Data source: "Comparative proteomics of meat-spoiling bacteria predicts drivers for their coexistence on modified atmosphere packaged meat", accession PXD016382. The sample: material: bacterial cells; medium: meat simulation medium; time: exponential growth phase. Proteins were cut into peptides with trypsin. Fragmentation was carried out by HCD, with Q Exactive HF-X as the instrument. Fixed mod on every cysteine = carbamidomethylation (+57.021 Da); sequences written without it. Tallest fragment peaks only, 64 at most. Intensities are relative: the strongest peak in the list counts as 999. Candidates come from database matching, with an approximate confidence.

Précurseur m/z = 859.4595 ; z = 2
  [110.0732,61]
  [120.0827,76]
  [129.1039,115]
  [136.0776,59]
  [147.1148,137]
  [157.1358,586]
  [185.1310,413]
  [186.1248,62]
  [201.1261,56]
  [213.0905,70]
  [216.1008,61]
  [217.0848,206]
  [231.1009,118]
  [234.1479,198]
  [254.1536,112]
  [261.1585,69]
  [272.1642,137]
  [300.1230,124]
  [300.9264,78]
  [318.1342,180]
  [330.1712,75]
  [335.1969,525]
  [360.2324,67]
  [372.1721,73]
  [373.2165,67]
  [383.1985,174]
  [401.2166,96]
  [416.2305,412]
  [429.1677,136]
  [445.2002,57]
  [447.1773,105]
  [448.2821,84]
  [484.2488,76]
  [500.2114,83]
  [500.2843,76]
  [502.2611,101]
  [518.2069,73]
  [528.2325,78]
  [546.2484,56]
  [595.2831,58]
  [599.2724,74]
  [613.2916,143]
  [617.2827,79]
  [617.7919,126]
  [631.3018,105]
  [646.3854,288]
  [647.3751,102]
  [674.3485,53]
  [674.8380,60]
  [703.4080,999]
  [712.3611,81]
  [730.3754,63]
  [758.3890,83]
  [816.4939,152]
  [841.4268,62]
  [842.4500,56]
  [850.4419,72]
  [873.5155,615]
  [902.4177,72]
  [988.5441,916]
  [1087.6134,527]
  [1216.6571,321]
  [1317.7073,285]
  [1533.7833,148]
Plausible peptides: {"AISETEVN(deam)GLGPTITSK": 0.99}
Chemical formula: C73H124N18O29; Calculated mass: 1716.8782 Da; Bonds covered: 14 of 16; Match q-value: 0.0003; Source protein: Tagatose-6-phosphate kinase (pfkB, A0AAW9JNJ3); Location: 95-111; Protein's organism: Carnobacterium maltaromaticum; Residues the ladder does not order: A1-I2, P12-T13
Assignments: 703.4080 is y7; 988.5441 is y10; 873.5155 is y9; 157.1358 is a2; 1087.6134 is y11; 335.1969 is y3; 185.1310 is b2; 1216.6571 is y12; 646.3854 is y6; 1317.7073 is y13; 217.0848 is int. SE; 234.1479 is y2; 318.1342 is int. SET; 383.1985 is b4-H2O; 816.4939 is y8; 1533.7833 is y15; 613.2916 is b6-H2O; 272.1642 is b3; 147.1148 is y1; 300.1230 is int. SET-H2O; 231.1009 is int. ET; 129.1039 is y1-H2O; 254.1536 is b3-H2O; 447.1773 is int. SETE; 631.3018 is b6; 502.2611 is b5; 448.2821 is y4; 758.3890 is y15-H2O 2+; 712.3611 is b7-H2O; 484.2488 is b5-H2O; 330.1712 is int. ISE; 902.4177 is b9; 213.0905 is int. ET-H2O; 730.3754 is b7; 445.2002 is int. TEVN(deam); 201.1261 is int. IS